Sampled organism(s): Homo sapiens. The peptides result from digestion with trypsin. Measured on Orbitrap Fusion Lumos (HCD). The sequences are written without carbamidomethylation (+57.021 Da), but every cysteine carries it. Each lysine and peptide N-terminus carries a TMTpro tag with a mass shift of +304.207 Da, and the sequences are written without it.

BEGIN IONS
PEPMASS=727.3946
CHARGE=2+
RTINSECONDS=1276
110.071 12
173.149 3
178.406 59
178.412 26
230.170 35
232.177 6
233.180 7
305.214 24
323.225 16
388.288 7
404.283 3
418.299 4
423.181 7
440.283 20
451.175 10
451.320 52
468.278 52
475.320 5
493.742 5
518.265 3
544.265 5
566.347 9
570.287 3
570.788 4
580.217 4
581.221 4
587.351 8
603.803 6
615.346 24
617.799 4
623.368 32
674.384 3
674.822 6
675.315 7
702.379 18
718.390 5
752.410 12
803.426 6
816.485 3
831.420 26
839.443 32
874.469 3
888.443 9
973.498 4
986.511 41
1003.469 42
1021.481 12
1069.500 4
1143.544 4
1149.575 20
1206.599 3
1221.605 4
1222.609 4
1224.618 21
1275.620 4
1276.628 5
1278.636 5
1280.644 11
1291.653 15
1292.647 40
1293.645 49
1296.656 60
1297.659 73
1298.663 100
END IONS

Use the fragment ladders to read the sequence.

The precursor ion (m/z 727.3946, charge 2+) has a neutral mass of 1452.775 Da.

y ions in order from the C-terminus, measured from water plus a proton (19.018):
y1 451.320: +432.302 = K(+304.21)
y2 566.347: +115.027 = D
y3 623.368: +57.021 = G
y4 752.410: +129.042 = E
y5 839.443: +87.033 = S
y6 986.511: +147.068 = F
Between the last y ion and the whole peptide (MH+): 467.27 = Y with the terminal +304.21

b series | from N-terminus | start H+ (1.007):
b1 468.278: +467.271 = Y with the terminal +304.21
b2 615.346: +147.068 = F
b3 702.379: +87.033 = S
b4 831.420: +129.041 = E
b5 888.443: +57.023 = G
b6 1003.469: +115.026 = D
From the last b ion to the whole peptide (MH+ - H2O): 432.30 = K(+304.21)

YFSEGDK, calculated mass 1452.775 Da, is the peptide that was matched.

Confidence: 99%
Marked peaks: 451.320 y_1 +K, 566.347 y_2 +D, 623.368 y_3 +G, 752.410 y_4 +E, 839.443 y_5 +S, 986.511 y_6 +F, 468.278 b_1 +Y, 615.346 b_2 +F, 702.379 b_3 +S, 831.420 b_4 +E, 888.443 b_5 +G, 1003.469 b_6 +D, 440.283 a_1, 587.351 a_2, 674.384 a_3, 803.426 a_4, 718.390 precursor-H2O²⁺, 305.214 tag ion